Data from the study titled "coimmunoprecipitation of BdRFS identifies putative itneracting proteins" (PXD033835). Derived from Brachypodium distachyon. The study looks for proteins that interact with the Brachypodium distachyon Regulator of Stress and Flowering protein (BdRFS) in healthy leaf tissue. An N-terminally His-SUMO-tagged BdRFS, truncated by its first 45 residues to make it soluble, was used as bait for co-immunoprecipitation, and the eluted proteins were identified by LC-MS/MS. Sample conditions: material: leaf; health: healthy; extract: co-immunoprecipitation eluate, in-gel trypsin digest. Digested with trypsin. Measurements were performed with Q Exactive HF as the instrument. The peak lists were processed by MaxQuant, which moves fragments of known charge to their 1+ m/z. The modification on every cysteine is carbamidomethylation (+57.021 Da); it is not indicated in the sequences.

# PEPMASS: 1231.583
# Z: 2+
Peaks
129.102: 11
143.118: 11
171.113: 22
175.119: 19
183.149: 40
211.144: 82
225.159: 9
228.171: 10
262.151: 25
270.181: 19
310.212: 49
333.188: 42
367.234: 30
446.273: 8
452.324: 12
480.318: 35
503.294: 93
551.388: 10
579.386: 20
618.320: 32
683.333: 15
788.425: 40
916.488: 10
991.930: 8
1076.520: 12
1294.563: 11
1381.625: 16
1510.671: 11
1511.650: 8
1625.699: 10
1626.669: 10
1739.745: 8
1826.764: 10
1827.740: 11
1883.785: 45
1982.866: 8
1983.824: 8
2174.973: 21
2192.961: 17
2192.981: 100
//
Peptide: GLVPLVGSNDESW[Dioxidation]CQGLDGLASR
Confidence: 90%
Formula: C103H164N30O38S
Theoretical neutral mass: 2461.1544 Da
Explained intensity: 88%
Cleavages seen: 19 of 22
Protein: Fructose-bisphosphate aldolase (LOC100836194, I1IN47)
Position in protein: 140-162
Taxon: Brachypodium distachyon
Neutral mass: 2461.151 Da
Fragment matches:
143.12 a2
171.11 b2
175.12 y1
183.15 PL-CO internal
211.14 PL internal
262.15 y2
270.18 b3
310.21 LVP internal
333.19 y3
367.23 b4
446.27 y4
452.32 a5
480.32 b5
503.29 y5
551.39 a6
579.39 b6
618.32 y6
788.43 y8
916.49 y9
991.93 y18 2+
1076.52 y10
1381.63 y12
1510.67 y13
1625.70 y14
1739.75 y15
1826.76 y16
1883.79 y17
1982.87 y18
2174.97 y20-H2O
2192.98 y20